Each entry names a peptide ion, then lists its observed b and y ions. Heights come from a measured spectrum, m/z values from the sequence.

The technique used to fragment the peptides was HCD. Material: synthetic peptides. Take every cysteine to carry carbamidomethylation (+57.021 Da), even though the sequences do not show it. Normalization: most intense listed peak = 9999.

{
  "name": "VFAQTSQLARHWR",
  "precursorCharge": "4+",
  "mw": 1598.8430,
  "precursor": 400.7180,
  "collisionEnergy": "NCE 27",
  "ms2": [[175.119,2082,"y1"],[247.144,2257,"b2"],[318.181,363,"b3"],[361.198,610,"y2"],[363.201,1830,"y5^2"],[419.743,6196,"y6^2"],[446.240,1007,"b4"],[483.773,6869,"y7^2"],[498.257,337,"y3"],[527.289,5849,"y8^2"],[547.287,240,"b5"],[577.812,9999,"y9^2"],[641.842,5297,"y10^2"],[677.360,3217,"y11^2"]]
}

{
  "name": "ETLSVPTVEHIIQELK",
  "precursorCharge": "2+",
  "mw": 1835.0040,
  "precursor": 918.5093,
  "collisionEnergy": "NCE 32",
  "ms2": [[147.113,536,"y1"],[231.098,1492,"b2"],[260.197,918,"y2"],[344.182,785,"b3"],[389.239,279,"y3"],[431.214,1473,"b4"],[517.298,483,"y4"],[530.282,153,"b5"],[554.822,145,"y9^2"],[605.346,272,"y10^2"],[630.382,1318,"y5"],[653.872,3864,"y11^2"],[703.406,404,"y12^2"],[743.466,790,"y6"],[746.922,164,"y13^2"],[803.464,149,"y14^2"],[845.457,109,"b15^2"],[880.525,1261,"y7"],[1009.568,887,"y8"],[1108.636,505,"y9"],[1209.684,552,"y10"],[1306.737,9999,"y11"],[1319.721,200,"b12"],[1405.805,413,"y12"],[1492.837,587,"y13"],[1576.822,83,"b14"]]
}

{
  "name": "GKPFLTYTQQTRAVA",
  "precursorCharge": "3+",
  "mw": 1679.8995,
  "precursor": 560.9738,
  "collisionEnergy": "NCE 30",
  "ms2": [[186.124,5395,"b2"],[189.123,620,"y2"],[260.160,84,"y3"],[283.176,187,"b3"],[322.692,268,"b6^2"],[323.188,234,"y6^2"],[387.217,481,"y7^2"],[404.224,254,"b7^2"],[416.262,1240,"y4"],[430.245,652,"b4"],[437.741,380,"y8^2"],[454.747,486,"b8^2"],[517.309,5585,"y5"],[518.777,182,"b9^2"],[543.329,1515,"b5"],[633.330,116,"b11^2"],[644.377,2363,"b6"],[645.368,9999,"y6"],[711.380,1372,"b12^2"],[746.899,3823,"b13^2"],[748.399,456,"y13^2"],[773.426,3569,"y7"],[796.433,973,"b14^2"],[807.440,1787,"b7"],[874.474,1738,"y8"],[908.488,791,"b8"],[1036.546,321,"b9"],[1037.537,457,"y9"],[1138.585,355,"y10"],[1251.669,215,"y11"]]
}

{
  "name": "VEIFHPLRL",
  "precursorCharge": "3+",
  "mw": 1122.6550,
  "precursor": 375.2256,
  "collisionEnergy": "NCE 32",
  "ms2": [[132.102,108,"y1"],[229.118,616,"b2"],[249.674,410,"y4^2"],[288.203,493,"y2"],[318.203,1617,"y5^2"],[342.202,98,"b3"],[391.737,456,"y6^2"],[401.287,535,"y3"],[448.279,117,"y7^2"],[498.340,9999,"y4"],[512.801,80,"y8^2"],[635.399,2422,"y5"],[782.467,1859,"y6"]]
}

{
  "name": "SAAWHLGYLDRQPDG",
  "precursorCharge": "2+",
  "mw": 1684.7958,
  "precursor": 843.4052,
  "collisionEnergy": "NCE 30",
  "ms2": [[159.076,1291,"b2"],[230.114,1752,"b3"],[288.119,1429,"y3"],[416.193,1444,"b4"],[553.252,4523,"b5"],[572.279,1955,"y5"],[635.812,4799,"y11^2"],[635.820,4799,"b11^2"],[666.336,4257,"b6"],[687.306,590,"y6"],[699.849,1031,"b12^2"],[723.357,904,"b7"],[728.852,1278,"y12^2"],[748.376,2810,"b13^2"],[764.371,759,"y13^2"],[800.390,1177,"y7"],[805.889,1562,"b14^2"],[963.453,1472,"y8"],[1020.474,9999,"y9"],[1133.559,6122,"y10"],[1270.617,3325,"y11"],[1270.633,3325,"b11"]]
}

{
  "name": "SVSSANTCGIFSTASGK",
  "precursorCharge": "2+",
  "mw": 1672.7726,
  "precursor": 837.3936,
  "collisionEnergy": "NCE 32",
  "ms2": [[147.113,1160,"y1"],[187.108,7016,"b2"],[204.134,2231,"y2"],[274.140,1897,"b3"],[291.166,4311,"y3"],[361.172,292,"b4"],[362.203,3191,"y4"],[432.209,601,"b5"],[463.251,3056,"y5"],[514.247,652,"y10^2"],[546.252,561,"b6"],[550.283,5639,"y6"],[647.299,444,"b7"],[697.352,9999,"y7"],[810.436,1520,"y8"],[867.457,6410,"y9"],[1027.488,7314,"y10"],[1128.535,5112,"y11"],[1242.578,5263,"y12"],[1313.615,2036,"y13"],[1383.621,362,"b14"],[1400.647,1335,"y14"],[1470.653,659,"b15"],[1487.679,1772,"y15"]]
}

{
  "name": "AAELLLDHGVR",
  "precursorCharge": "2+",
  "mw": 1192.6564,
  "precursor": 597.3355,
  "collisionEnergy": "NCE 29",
  "ms2": [[143.081,4209,"b2"],[175.119,1121,"y1"],[272.124,7162,"b3"],[274.187,280,"y2"],[292.151,75,"y5^2"],[331.209,1322,"y3"],[348.693,696,"y6^2"],[385.208,4167,"b4"],[405.235,1683,"y7^2"],[461.777,2895,"y8^2"],[468.268,6425,"y4"],[498.292,1797,"b5"],[526.298,2939,"y9^2"],[561.817,1750,"y10^2"],[583.295,5107,"y5"],[611.376,269,"b6"],[696.379,9999,"y6"],[726.403,270,"b7"],[809.463,8432,"y7"],[863.462,239,"b8"],[920.484,202,"b9"],[922.547,3484,"y8"],[1019.552,256,"b10"],[1051.589,1792,"y9"],[1122.627,92,"y10"]]
}

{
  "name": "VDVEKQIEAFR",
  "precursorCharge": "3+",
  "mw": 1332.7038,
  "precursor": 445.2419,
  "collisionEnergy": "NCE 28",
  "ms2": [[175.119,439,"y1"],[215.103,2250,"b2"],[314.171,1941,"b3"],[322.187,321,"y2"],[393.224,1588,"y3"],[446.256,2165,"y7^2"],[510.777,1371,"y8^2"],[522.267,2026,"y4"],[560.311,4331,"y9^2"],[617.825,9999,"y10^2"],[635.351,1625,"y5"],[699.367,583,"b6"],[763.410,1683,"y6"],[891.505,620,"y7"]]
}

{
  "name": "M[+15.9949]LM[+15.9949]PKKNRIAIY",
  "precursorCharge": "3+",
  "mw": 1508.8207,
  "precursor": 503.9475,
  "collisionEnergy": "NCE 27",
  "ms2": [[182.081,9999,"y1"],[261.127,1230,"b2"],[295.165,1112,"y2"],[408.162,917,"b3"],[439.266,625,"y7^2"],[503.314,509,"y8^2"],[516.278,166,"b8^2"],[551.840,4233,"y9^2"],[572.820,301,"b9^2"],[608.339,5009,"b10^2"],[625.358,5912,"y10^2"],[635.388,300,"y5"],[664.881,9252,"b11^2"],[681.900,2544,"y11^2"],[749.430,1045,"y6"],[877.525,655,"y7"],[1005.620,123,"y8"],[1102.673,238,"y9"]]
}

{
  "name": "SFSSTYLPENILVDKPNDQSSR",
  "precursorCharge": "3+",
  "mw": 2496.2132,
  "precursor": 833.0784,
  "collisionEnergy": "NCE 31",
  "ms2": [[175.119,519,"y1"],[235.108,2851,"b2"],[262.151,142,"y2"],[322.140,912,"b3"],[349.183,174,"y3"],[402.186,251,"y7^2"],[466.233,182,"y8^2"],[477.242,1073,"y4"],[592.269,189,"y5"],[629.823,310,"y11^2"],[673.283,143,"b6"],[743.386,503,"y13^2"],[786.367,185,"b7"],[803.364,2317,"y7"],[807.908,305,"y14^2"],[847.935,428,"b15^2"],[856.434,9999,"y15^2"],[912.976,3098,"y16^2"],[931.459,2080,"y8"],[994.508,1395,"y17^2"],[1045.032,666,"y18^2"],[1046.486,1671,"y9"],[1088.548,820,"y19^2"],[1132.064,984,"y20^2"],[1145.555,1177,"y10"],[1258.639,1243,"y11"],[1371.723,190,"y12"],[1711.861,657,"y15"]]
}

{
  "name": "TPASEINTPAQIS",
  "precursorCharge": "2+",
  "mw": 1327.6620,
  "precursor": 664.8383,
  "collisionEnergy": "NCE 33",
  "ms2": [[106.050,2663,"y1"],[199.108,4990,"b2"],[219.134,5224,"y2"],[270.145,2629,"b3"],[357.177,1400,"b4"],[486.219,4321,"b5"],[515.282,2081,"y5"],[713.346,5595,"b7"],[814.394,9999,"b8"],[982.484,3720,"b10"],[1110.543,4594,"b11"]]
}

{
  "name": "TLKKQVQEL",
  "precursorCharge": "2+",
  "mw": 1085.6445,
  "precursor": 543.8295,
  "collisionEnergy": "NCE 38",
  "ms2": [[132.102,9999,"y1"],[215.139,7948,"b2"],[261.145,1427,"y2"],[300.197,1301,"b5^2"],[343.234,702,"b3"],[349.732,1310,"b6^2"],[389.203,1153,"y3"],[413.761,1670,"b7^2"],[436.764,1233,"y7^2"],[471.329,1609,"b4"],[478.282,1357,"b8^2"],[493.306,696,"y8^2"],[599.388,5883,"b5"],[698.456,3620,"b6"],[744.425,4438,"y6"],[826.515,2307,"b7"],[872.520,9159,"y7"],[955.557,716,"b8"],[985.604,553,"y8"]]
}

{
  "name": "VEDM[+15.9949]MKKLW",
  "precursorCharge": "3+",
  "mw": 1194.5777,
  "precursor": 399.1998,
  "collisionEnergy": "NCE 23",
  "ms2": [[205.097,769,"y1"],[229.118,512,"b2"],[318.181,142,"y2"],[344.145,38,"b3"],[426.727,477,"y6^2"],[446.276,136,"y3"],[484.241,3603,"y7^2"],[548.762,9999,"y8^2"],[574.371,82,"y4"],[705.412,124,"y5"]]
}